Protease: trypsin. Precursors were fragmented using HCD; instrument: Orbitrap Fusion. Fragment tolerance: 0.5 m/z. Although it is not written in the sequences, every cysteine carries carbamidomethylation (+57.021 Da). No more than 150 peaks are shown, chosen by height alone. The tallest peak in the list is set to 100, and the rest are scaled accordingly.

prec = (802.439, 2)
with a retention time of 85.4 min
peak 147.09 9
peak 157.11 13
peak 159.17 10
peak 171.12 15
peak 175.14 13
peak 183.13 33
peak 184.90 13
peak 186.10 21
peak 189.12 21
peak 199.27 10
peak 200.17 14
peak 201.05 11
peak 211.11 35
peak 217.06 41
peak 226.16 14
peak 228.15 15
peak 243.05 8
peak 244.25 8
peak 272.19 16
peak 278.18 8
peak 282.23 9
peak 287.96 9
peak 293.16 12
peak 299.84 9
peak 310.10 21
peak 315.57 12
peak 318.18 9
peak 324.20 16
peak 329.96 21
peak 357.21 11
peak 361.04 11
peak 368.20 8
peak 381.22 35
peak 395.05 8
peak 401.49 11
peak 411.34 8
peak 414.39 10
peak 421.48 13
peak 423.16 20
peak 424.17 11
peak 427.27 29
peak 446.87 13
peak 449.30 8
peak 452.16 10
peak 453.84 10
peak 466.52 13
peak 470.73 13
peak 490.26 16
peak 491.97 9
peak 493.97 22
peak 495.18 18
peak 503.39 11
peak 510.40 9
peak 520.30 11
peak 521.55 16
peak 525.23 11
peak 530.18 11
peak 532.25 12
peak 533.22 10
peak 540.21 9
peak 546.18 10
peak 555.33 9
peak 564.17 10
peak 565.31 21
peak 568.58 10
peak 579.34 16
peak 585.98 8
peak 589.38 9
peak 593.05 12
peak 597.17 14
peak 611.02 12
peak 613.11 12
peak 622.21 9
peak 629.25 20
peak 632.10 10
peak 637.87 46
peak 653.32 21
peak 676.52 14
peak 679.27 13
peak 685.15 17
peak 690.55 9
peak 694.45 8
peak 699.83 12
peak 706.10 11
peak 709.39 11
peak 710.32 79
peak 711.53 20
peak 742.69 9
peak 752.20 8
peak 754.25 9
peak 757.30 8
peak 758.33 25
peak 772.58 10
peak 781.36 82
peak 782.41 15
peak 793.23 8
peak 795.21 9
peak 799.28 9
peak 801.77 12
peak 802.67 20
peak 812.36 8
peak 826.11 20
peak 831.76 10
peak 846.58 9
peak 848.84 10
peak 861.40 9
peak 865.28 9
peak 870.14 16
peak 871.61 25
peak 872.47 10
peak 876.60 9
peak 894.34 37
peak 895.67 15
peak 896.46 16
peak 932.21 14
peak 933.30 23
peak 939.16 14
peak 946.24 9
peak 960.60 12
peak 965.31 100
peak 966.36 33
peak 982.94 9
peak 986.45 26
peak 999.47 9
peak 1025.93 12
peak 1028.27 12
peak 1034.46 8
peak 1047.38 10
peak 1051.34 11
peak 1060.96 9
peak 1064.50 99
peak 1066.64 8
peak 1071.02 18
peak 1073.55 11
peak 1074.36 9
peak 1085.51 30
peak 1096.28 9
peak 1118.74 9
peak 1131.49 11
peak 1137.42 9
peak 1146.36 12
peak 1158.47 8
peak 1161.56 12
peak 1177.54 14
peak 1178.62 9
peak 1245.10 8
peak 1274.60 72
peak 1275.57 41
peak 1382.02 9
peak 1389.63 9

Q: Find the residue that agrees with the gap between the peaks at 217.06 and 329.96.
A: Delta = 112.90; match: leucine or isoleucine (L/I) (residue mass 113.08).

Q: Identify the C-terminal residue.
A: It is lysine (K).

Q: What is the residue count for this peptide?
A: 16 residues.

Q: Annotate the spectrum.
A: y1 (147.09), a2 (189.12), b2 (217.06), b3 (329.96), b4 (427.27), y5 (490.26), b5 (540.21), y13^2 (637.87), y6 (653.32), y7 or b7 (710.32), y8 (781.36), y8 13C (782.41), parent-18^2 (793.23), y9 (894.34), y10 (965.31), y10 13C (966.36), y11 (1064.50), y12 (1177.54), y12 13C (1178.62), y13 (1274.60), y13 13C (1275.57)

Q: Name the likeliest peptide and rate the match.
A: SELPIVALAGYTNAGK (near certain, 99%)

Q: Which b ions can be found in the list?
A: b2, b3, b4 and b5.

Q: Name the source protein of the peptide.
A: GTPase HflX (hflX, D6GQG8), residues 201 to 216.